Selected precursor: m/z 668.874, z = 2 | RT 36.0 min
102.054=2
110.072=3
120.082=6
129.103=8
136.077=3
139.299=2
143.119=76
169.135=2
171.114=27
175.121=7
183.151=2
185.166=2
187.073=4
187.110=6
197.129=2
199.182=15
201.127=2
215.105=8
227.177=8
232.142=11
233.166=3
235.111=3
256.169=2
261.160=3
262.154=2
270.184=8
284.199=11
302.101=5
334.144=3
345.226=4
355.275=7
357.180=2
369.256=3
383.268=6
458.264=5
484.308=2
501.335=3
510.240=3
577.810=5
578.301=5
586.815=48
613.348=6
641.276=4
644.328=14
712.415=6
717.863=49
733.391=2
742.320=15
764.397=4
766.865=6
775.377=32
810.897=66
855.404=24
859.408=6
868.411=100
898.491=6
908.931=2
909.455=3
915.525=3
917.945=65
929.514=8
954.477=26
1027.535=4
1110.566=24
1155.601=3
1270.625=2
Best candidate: LLGVVLTMYDGR - 0.99
Modifications: none
Calculated mass: 1335.7221 Da
Matched intensity: 20%
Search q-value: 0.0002
Source protein: ParA family protein (C3Y92_00065, A0A4V0YQB5)
Protein positions: 178-189
Measured neutral mass: 1335.733 Da
Stretches of unproven order: M8-D10
Fragment ions:
* 954.477 = y8
* 855.404 = y7
* 1110.566 = y10
* 742.320 = y6
* 199.182 = a2
* 284.199 = b3
* 232.142 = y2
* 227.177 = b2
* 355.275 = a4
* 175.121 = y1
* 383.268 = b4
* 641.276 = y5
* 136.077 = imm. Y

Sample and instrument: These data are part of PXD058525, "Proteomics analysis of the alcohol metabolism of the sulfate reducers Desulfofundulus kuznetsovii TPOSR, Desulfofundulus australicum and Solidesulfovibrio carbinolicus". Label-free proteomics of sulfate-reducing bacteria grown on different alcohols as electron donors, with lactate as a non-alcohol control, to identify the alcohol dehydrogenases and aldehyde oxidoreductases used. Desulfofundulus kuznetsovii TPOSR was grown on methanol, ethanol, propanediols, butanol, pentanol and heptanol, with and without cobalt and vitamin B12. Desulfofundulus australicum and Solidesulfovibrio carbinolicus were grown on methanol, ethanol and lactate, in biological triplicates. The sample: material: cells; genotype: wild type; treatment: electron donor: ethanol; dose: 20 mM; medium: sulfate basal medium with cobalt and vitamin B12; time: mid-exponential phase. The protein sample was treated with trypsin for digestion. Tandem mass spectra were obtained on Orbitrap Exploris 480 by means of HCD fragmentation.